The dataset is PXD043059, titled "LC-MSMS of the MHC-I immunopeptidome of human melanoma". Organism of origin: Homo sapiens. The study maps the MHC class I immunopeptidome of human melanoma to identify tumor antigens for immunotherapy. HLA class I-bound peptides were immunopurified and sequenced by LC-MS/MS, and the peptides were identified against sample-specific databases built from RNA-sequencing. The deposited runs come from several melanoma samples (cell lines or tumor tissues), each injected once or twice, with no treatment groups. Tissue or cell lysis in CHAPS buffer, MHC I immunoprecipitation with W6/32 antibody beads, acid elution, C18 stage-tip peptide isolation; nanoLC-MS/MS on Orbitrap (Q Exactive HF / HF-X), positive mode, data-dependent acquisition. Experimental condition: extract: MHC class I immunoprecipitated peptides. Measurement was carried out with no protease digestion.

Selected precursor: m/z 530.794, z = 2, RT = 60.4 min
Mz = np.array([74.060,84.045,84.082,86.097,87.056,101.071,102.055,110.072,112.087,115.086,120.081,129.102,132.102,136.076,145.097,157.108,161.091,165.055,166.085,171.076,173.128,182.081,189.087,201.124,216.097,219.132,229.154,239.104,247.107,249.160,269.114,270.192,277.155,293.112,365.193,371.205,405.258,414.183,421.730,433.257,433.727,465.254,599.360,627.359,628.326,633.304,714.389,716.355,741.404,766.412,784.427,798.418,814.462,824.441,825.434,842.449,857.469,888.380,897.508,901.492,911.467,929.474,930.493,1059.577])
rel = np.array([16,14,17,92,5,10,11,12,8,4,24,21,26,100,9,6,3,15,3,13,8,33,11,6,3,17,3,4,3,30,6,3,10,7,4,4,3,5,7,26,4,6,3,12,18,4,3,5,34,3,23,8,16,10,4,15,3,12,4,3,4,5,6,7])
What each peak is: y1 +L 132.10 | y2 +S 219.13 | y6 628.33 | y7 +R 784.43 | y8 +L 897.51 | b2 +YL 277.16 | b3 +R 433.26 | b5 +PP 627.36 | b6 +N 741.40 | b6²⁺ 371.21 | b7 +T 842.45 | b7²⁺ 421.73 | b8 +S 929.47 | b8²⁺ 465.25 | y2-H2O 201.12 | y7-H2O 766.41 | b7-H2O 824.44 | b7-NH3 825.43 | b8-H2O 911.47 | a2 249.16 | a3 405.26 | a5 599.36 | a8 901.49 | int TS-CO 161.09 | int TS-H2O 171.08 | int TS 189.09 | int NT 216.10 | int LR 270.19 | imm T 74.06 | imm L/I 86.10 | imm N 87.06 | imm R-NH3 112.09 | imm Y 136.08
Peptide: YLRPPNTSL - confident
Formula: C48H77N13O14
Monoisotopic mass: 1059.5713 Da
Bond coverage: 7 of 8
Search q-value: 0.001
Protein match: Serine/arginine-rich splicing factor 10 (SRSF10, O75494)
Species: Homo sapiens
Precursor neutral mass: 1059.573 Da
Residues whose order the peaks leave open: none